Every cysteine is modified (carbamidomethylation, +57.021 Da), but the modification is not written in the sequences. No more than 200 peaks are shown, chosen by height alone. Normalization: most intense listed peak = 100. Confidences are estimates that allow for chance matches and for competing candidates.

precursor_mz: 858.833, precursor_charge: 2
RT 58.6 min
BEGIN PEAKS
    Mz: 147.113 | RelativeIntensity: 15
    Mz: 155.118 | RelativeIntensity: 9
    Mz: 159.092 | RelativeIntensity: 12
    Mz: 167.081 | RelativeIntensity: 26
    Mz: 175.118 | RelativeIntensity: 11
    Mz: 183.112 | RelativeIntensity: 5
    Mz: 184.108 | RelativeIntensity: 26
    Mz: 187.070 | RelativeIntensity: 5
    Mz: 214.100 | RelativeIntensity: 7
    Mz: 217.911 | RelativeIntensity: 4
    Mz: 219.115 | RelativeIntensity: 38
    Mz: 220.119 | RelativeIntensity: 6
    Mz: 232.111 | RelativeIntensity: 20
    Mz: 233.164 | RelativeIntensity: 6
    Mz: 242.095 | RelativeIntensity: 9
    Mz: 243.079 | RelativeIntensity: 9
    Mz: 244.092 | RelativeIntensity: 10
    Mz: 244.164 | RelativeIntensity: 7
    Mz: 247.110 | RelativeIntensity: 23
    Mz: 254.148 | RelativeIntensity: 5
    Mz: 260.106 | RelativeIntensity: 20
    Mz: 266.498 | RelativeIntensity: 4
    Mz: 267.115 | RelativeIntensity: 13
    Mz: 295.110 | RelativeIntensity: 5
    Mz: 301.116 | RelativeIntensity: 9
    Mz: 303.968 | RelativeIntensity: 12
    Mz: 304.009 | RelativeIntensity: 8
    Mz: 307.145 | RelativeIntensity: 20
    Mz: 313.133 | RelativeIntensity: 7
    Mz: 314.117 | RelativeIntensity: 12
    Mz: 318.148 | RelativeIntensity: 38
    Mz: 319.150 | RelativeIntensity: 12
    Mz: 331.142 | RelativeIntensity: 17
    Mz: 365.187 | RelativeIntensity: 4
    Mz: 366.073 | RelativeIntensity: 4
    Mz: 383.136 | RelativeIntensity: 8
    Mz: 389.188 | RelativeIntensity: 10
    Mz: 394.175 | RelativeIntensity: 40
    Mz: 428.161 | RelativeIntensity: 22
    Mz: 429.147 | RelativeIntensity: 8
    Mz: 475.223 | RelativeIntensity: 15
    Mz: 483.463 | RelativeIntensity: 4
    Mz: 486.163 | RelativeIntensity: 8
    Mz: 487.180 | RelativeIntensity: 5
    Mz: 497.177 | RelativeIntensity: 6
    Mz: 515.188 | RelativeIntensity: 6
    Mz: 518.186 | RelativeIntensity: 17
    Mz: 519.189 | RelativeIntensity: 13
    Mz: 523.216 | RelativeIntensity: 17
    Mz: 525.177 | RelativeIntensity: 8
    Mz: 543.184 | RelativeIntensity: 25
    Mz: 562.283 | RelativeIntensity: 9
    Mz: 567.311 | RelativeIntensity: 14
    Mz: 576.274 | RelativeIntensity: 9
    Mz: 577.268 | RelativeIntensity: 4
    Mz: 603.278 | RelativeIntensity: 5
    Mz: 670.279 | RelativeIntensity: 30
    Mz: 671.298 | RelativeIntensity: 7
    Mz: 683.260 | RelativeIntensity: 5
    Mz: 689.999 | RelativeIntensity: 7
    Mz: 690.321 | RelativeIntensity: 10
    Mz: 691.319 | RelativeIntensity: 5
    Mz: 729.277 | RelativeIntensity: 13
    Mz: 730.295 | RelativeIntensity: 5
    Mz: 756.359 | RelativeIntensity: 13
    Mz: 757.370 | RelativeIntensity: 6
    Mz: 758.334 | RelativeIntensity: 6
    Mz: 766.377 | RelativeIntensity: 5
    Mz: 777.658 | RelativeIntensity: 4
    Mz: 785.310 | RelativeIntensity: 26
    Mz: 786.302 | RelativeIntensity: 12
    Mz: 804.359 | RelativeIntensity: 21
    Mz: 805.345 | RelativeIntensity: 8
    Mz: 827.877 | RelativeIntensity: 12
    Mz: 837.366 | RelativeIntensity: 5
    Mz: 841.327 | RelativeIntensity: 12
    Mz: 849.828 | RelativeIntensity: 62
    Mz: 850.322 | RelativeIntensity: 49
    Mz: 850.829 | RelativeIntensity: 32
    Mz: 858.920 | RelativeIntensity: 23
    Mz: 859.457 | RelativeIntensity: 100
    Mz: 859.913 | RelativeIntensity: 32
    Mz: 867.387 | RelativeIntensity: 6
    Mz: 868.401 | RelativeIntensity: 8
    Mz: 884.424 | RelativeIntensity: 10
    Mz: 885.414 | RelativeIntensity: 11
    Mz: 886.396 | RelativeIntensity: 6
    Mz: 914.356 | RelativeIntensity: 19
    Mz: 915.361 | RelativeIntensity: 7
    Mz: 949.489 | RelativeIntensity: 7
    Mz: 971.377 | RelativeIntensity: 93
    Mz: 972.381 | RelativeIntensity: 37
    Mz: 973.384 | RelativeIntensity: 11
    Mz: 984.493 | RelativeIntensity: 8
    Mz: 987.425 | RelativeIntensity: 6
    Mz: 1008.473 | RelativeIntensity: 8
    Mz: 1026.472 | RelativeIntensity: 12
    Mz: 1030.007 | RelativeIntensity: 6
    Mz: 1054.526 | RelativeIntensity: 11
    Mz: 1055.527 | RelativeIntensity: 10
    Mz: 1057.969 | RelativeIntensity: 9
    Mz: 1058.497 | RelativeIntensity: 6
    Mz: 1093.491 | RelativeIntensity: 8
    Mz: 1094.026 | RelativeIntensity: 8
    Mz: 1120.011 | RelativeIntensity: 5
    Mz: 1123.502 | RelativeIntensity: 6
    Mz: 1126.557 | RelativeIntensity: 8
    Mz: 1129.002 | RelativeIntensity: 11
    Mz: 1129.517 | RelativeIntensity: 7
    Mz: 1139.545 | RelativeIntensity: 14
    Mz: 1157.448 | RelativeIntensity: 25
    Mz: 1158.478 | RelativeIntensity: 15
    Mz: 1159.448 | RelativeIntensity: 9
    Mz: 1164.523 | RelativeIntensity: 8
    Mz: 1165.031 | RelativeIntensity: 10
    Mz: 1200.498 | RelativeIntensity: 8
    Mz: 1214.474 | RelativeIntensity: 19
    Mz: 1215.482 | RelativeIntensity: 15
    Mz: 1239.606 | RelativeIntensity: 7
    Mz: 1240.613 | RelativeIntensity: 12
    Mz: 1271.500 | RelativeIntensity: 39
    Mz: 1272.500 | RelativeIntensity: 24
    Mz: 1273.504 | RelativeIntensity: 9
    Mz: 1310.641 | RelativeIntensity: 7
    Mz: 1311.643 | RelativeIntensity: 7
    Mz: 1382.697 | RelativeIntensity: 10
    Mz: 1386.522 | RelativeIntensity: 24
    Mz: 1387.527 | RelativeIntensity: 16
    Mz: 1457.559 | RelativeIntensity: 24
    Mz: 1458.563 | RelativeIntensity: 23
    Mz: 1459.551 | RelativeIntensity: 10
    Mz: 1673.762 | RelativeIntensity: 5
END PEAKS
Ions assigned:
147.113,y1
307.145,y2
394.175,y3
523.216,y4
670.279,y5
785.310,y6
914.356,y7
971.377,y8
1157.448,y9
1214.474,y10
1271.500,y11
1386.522,y12
1457.559,y13
729.277,y13++
260.106,b2
331.142,b3
786.302,y14-NH3++
242.095,b2-H2O
243.079,b2-NH3
313.133,b3-H2O
314.117,b3-NH3
428.161,b4-H2O
429.147,b4-NH3
486.163,b5-NH3
543.184,b6-NH3
232.111,a2
849.828,precursor-H2O++
187.070,internal-AD
244.092,internal-ADG
301.116,internal-ADGG
159.092,imm W
850.322,precursor-H2O++ M+1
850.829,precursor-H2O++ M+2
915.361,y7 M+1
972.381,y8 M+1
973.384,y8 M+2
1215.482,y10 M+1
1272.500,y11 M+1
1273.504,y11 M+2
1387.527,y12 M+1
1458.563,y13 M+1
Hits:
- QMADGGWGEDFESCK (99%)
PTMs: only the fixed ones
Calculated monoisotopic mass: 1715.6556 Da
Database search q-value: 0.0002
Measured neutral mass: 1715.651 Da
Residues the ladder does not order: Q1-M2

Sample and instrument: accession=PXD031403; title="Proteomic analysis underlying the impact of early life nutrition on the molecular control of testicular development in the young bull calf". This one is from Bos taurus. Sample conditions: material: testes parenchyma. Digest: trypsin. The measurements used Q Exactive as the mass spectrometer and HCD for fragmentation.